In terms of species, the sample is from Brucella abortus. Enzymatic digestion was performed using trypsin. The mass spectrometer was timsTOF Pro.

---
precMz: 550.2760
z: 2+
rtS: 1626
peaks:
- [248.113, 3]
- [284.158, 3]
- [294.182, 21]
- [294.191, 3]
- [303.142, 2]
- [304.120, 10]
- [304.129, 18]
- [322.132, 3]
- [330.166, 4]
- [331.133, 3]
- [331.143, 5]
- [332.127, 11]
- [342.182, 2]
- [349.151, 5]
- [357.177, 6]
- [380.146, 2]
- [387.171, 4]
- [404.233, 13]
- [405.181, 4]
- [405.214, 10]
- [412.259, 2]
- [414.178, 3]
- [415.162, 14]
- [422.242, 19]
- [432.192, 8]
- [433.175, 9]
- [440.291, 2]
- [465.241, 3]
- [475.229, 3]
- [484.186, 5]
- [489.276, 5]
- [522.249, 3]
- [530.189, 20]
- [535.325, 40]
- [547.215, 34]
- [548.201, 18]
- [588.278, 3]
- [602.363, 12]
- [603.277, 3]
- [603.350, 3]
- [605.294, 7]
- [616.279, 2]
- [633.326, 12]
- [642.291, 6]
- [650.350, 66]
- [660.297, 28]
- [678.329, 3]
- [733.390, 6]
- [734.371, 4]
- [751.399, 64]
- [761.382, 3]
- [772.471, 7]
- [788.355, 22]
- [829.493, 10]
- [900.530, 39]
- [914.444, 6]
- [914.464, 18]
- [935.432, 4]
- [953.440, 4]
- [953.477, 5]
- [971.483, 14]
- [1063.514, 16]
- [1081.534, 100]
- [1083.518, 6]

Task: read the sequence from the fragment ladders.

The 2+ precursor at m/z 550.2760 corresponds to a neutral mass of 1098.537 Da.

y ions, from the C-terminus, starting at water plus a proton (19.018):
y2 294.182: +275.164 = a gap consistent with F + K
y3 422.242: +128.060 = Q
y4 535.325: +113.083 = L/I
y5 650.350: +115.025 = D
y6 751.399: +101.049 = T
y7 914.464: +163.065 = Y
y8 971.483: +57.019 = G
From the final y ion to the whole peptide (MH+): 128.06 = Q

We read the b series from the N-terminus, starting from a proton (1.007):
b(n) 349.151: +348.144 = an unresolved gap
b(n) 953.440: +604.289 = an unresolved gap
From the final b ion to the whole peptide (MH+ minus water): 128.09 = K

Given the precursor mass, the b ion at 953.440 and the y ion at 294.182 break bonds that are 147.07 apart: F

The peptide assignment is QGYTDIQFK, for which the calculated mass is 1098.535 Da. The steps do not tell L from I, so the letters chosen there are not shown by the ladders.

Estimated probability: 99%
Matched peaks: y2 at 294.182; TDI internal at 330.166; b3-H2O at 331.143; b3-NH3 at 332.127; b3 at 349.151; DIQ internal at 357.177; YTD internal at 380.146; y3-H2O at 404.233; y3-NH3 at 405.214; y3 at 422.242; b4-H2O at 432.192; b4-NH3 at 433.175; y4 at 535.325; b5-H2O at 547.215; b5-NH3 at 548.201; y5-NH3 at 633.326; y5 at 650.350; b6-H2O at 660.297; y6-H2O at 733.390; y6-NH3 at 734.371; y6 at 751.399; b7-H2O at 788.355; y7 at 914.464; b8-H2O at 935.432; b8 at 953.440; y8-H2O at 953.477; y8 at 971.483
Likely co-fragmented peptide: TVAGGLLVQSR/2 at m/z 550.83, with y4 at 489.276; y5 at 602.363; y7 at 772.471; y8 at 829.493; y9 at 900.530